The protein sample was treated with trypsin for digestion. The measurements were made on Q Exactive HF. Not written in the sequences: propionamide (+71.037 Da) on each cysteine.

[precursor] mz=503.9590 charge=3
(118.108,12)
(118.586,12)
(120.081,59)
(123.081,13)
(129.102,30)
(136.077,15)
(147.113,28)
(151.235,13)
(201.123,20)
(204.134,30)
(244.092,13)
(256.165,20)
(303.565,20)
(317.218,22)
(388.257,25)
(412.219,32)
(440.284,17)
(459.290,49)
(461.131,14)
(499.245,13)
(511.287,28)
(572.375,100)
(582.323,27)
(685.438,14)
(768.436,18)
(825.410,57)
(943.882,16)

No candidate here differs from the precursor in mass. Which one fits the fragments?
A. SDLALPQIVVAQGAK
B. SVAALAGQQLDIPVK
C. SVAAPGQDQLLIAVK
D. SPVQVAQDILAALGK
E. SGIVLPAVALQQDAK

Select D (SPVQVAQDILAALGK).

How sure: confident
Fragment assignments: 129.102 y1-H2O+, 147.113 y1+, 204.134 y2+, 244.092 int QD, 256.165 a3+, 317.218 y3+, 388.257 y4+, 412.219 b4+, 459.290 y5+, 511.287 b5+, 572.375 y6+, 582.323 b6+, 825.410 b8+